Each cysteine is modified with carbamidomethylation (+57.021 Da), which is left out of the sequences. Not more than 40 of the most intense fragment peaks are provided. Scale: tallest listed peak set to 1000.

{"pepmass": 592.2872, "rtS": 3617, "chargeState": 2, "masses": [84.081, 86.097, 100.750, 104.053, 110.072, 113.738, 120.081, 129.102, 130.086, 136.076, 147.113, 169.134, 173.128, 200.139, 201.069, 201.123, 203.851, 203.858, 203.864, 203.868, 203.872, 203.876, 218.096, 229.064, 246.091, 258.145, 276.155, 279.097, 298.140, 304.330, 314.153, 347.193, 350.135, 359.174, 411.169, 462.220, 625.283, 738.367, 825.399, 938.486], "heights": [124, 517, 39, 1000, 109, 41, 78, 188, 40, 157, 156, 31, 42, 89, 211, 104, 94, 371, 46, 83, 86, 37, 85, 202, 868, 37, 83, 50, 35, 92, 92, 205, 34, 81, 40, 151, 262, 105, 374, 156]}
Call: MNISLYDAEK
Match confidence: high, 99%
Other contenders: none
Molecular formula: C51H82N12O18S
Monoisotopic mass: 1182.5591 Da
Precursor error: +0.7 ppm
Intensity explained: 76%
Cleavages seen: 8 of 9
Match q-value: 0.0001
Residues the ladder does not order: M1-N2
Assigned peaks: y1+ +K (147.113), y2+ +E (276.155), y3+ +A (347.193), y4+ +D (462.220), y5+ +Y (625.283), y6+ +L (738.367), y7+ +S (825.399), y8+ +I (938.486), b2+ +MN (246.091), b3+ +I (359.174), y1-H2O+ (129.102), y1-NH3+ (130.086), y2-H2O+ (258.145), b2-NH3+ (229.064), a2+ (218.096), IS-CO internal (173.128), IS internal (201.123), YD internal (279.097), YDA internal (350.135), immonium K-NH3 (84.081), immonium L/I (86.097), immonium M (104.053), immonium Y (136.076)

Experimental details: The proteins had been digested by trypsin. The mass spectrometer was Q Exactive.